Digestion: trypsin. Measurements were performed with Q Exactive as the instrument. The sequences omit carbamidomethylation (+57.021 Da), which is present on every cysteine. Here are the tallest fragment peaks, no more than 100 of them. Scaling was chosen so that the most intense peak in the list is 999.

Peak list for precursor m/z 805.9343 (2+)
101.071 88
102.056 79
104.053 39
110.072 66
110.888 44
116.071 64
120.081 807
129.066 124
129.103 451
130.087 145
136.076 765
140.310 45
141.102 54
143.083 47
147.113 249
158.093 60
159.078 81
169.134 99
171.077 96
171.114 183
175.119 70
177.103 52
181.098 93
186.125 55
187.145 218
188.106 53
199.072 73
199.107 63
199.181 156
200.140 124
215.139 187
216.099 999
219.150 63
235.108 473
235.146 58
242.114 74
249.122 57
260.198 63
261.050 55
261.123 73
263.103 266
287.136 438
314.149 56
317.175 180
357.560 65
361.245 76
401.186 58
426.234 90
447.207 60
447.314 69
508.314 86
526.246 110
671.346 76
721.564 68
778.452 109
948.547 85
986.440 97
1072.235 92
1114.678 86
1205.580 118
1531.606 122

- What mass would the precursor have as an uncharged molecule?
  Using (m/z − 1.00728) × 2, the mass is 1609.854 Da.

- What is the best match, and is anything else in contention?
  TNAAGTFGIGNVFTLK, probability 99%

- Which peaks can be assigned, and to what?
  120.08 -> Imm-F, 129.10 -> y1-H2O, 130.09 -> y1-NH3, 147.11 -> y1, 188.11 -> a2, 199.07 -> b2-NH3, 216.10 -> b2, 260.20 -> y2, 287.14 -> b3, 314.15 -> int(NAAG), 361.25 -> y3, 508.31 -> y4, 778.45 -> y7, 948.55 -> y9

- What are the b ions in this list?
  b2 and b3.